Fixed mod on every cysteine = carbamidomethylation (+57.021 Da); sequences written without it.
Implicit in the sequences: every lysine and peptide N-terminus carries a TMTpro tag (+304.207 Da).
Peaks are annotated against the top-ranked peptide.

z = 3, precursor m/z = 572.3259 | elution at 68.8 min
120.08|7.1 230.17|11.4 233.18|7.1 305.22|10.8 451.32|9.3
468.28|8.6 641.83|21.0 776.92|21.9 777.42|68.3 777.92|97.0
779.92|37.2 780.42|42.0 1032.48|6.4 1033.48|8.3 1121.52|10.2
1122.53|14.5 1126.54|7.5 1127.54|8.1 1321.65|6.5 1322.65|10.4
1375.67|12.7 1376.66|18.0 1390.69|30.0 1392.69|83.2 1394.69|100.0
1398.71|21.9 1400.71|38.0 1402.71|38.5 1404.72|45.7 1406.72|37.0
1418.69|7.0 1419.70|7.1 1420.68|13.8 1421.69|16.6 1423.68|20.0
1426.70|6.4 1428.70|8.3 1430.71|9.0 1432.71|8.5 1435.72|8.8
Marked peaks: no ion series assigned
Possible peptides: no confident match
Precursor neutral mass: 1713.956 Da

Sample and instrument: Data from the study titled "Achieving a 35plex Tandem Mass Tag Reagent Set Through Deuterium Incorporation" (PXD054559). The biological source of the sample is Homo sapiens. The protein sample was treated with trypsin for digestion. How were the ions fragmented? By HCD.